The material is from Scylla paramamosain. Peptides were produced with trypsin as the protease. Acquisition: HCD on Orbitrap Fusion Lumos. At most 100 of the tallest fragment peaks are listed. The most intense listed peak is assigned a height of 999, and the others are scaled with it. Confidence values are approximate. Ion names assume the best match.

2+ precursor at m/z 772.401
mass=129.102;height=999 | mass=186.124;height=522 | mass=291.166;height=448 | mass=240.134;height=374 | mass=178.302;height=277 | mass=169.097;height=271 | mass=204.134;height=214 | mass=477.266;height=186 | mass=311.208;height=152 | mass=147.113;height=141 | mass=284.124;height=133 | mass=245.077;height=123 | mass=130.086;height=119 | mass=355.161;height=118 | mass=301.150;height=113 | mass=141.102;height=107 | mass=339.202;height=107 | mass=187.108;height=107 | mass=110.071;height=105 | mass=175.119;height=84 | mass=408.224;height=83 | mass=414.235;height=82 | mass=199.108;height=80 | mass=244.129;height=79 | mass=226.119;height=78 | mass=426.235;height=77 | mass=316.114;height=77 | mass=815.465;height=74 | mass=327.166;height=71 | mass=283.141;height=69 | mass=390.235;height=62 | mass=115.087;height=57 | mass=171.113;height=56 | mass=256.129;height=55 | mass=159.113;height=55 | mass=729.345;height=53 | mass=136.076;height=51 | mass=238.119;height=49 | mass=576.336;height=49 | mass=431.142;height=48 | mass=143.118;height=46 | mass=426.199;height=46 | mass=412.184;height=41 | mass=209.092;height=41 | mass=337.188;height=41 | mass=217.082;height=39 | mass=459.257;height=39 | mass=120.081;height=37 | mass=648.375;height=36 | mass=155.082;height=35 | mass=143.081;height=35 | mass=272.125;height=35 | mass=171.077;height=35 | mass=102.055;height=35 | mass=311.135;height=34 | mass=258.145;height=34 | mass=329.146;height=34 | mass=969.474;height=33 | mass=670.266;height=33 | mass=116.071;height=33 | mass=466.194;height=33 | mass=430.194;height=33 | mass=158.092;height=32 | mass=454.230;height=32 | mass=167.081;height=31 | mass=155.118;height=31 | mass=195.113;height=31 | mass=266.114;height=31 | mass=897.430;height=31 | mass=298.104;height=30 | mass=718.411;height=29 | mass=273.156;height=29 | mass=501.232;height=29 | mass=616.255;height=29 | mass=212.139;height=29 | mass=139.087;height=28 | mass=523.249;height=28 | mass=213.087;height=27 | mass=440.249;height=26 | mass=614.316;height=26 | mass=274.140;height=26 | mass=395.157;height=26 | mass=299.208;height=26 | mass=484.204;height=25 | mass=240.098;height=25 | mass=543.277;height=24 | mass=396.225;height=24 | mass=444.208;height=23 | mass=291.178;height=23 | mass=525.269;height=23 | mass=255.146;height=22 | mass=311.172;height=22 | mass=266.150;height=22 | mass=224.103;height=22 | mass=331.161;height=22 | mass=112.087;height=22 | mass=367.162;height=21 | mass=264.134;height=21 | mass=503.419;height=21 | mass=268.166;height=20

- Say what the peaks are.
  {"y1 +K": 147.113, "y2 +G": 204.134, "y3 +S": 291.166, "y4 +V": 390.235, "y5 +S": 477.266, "y6 +V": 576.336, "y8 +AA": 718.411, "y9 +P": 815.465, "b2 +IG": 171.113, "b3 +K": 299.208, "b4 +D": 414.235, "b5 +E": 543.277, "b6 +A": 614.316, "b7 +D": 729.345, "b9 +PA": 897.430, "y1-H2O": 129.102, "y1-NH3": 130.086, "y2-H2O": 186.124, "y2-NH3": 187.108, "y3-H2O": 273.156, "y3-NH3": 274.140, "y5-H2O": 459.257, "b4-H2O": 396.225, "b5-H2O": 525.269, "a2": 143.118, "internal VSG-H2O": 226.119, "internal PAA": 240.134, "internal VSG": 244.129, "internal AVS": 258.145, "internal ADP": 284.124, "internal DEA-H2O": 298.104, "internal GKD": 301.150, "internal DEA": 316.114, "internal SVSG": 331.161, "internal PAAV": 339.202, "internal ADPA": 355.161, "internal PAAVS": 426.235, "internal GKDE": 430.194, "internal DEAD": 431.142, "internal KDEA": 444.208, "immonium E": 102.055}

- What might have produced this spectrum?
  IGKDEADPAAVSVSGK
Certainty: high, 99%
Competing matches: -

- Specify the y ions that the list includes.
  y1, y2, y3, y4, y5, y6, y8 and y9.

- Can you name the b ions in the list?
  b2, b3, b4, b5, b6, b7 and b9.

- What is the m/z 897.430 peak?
  m/z 897.430 represents b9, namely the first 9 residues (IGKDEADPA), charge 1+.

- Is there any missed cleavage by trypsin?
  It contains 1, located after K3.